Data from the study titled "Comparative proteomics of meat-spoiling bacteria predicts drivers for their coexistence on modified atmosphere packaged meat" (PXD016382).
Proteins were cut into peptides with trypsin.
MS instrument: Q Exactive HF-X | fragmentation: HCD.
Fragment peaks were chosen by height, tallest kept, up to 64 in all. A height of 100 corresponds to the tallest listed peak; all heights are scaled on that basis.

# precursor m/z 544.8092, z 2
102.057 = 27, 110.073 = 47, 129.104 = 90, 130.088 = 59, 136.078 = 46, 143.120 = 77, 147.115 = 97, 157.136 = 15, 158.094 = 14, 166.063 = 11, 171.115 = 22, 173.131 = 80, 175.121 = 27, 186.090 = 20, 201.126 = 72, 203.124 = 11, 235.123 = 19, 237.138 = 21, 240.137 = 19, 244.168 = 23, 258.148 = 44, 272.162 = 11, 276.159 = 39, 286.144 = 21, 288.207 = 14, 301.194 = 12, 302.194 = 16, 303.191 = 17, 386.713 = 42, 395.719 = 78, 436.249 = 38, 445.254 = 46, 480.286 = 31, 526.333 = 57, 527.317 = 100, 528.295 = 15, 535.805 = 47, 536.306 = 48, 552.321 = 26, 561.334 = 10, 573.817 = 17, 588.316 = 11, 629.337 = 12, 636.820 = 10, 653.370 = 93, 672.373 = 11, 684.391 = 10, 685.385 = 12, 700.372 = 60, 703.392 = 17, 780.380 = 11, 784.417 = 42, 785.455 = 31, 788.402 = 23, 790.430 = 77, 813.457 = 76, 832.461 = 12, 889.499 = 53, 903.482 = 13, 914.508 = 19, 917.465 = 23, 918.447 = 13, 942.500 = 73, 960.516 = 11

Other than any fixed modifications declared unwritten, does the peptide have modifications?
None to report.

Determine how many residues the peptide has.
The peptide is 9 residues long.

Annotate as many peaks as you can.
147.115 is y1, 276.159 is y2, 561.334 is y5, 480.286 is y8^2, 629.337 is b5, 700.372 is b6, 813.457 is b7, 942.500 is b8, 129.104 is y1-18, 130.088 is y1-17, 258.148 is y2-18, 272.162 is y5-18^2, 785.455 is y7-18, 102.057 is a1, 672.373 is a6, 914.508 is a8, 535.805 is precursor-18^2, 536.306 is precursor-18^2 M+1

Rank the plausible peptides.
{"ERLETALEK": 0.99}
Apparently also in the isolation window: TVVHTITYR [z=2] - 175.121 is y1, 201.126 is b2, 552.321 is y4, 653.370 is y5, 790.430 is y6, 889.499 is y7